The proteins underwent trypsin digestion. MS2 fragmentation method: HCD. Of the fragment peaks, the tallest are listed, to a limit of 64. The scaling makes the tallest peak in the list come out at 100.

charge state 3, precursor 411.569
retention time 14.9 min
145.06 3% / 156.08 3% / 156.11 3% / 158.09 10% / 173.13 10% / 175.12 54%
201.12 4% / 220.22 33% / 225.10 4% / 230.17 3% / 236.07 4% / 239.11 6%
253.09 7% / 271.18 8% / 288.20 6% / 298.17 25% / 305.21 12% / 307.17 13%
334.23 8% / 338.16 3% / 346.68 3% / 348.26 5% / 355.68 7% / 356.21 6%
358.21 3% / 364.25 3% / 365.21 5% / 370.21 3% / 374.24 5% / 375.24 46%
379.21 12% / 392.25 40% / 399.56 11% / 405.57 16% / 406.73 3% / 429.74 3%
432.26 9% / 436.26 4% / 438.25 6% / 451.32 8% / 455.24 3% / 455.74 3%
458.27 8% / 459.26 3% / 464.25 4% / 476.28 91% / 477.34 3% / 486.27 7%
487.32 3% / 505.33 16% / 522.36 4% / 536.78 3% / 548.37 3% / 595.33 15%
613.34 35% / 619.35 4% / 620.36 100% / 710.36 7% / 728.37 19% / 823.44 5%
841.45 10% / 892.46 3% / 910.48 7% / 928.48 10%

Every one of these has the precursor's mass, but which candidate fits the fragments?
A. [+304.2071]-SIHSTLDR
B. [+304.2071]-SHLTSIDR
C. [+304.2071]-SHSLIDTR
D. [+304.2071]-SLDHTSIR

Result: D, [+304.2071]-SLDHTSIR. Matched fragment ions of the b and y series: 6 for A, 3 for B, 4 for C and 13 for D.

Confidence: 0.99
Matched peaks:
620.36,b3
476.28,y4
175.12,y1
375.24,y3
392.25,b1
613.34,y5
298.17,y5-H2O(2+)
728.37,y6
405.57,parent-H2O(3+)
505.33,b2
595.33,y5-H2O
307.17,y5(2+)
305.21,cleaved tag
379.21,b4(2+)
173.13,int(SI-CO)
158.09,y1-NH3
841.45,y7
458.27,y4-H2O
271.18,y2-NH3
710.36,y6-H2O
253.09,int(DH)
355.68,y6-H2O(2+)
288.20,y2
239.11,int(HT)
823.44,y7-H2O
201.12,int(SI)
464.25,b6-H2O(2+)
225.10,int(DH-CO)
487.32,b2-H2O
370.21,b4-H2O(2+)
364.25,a1
477.34,a2
429.74,b5(2+)
459.26,y4-NH3
358.21,y3-NH3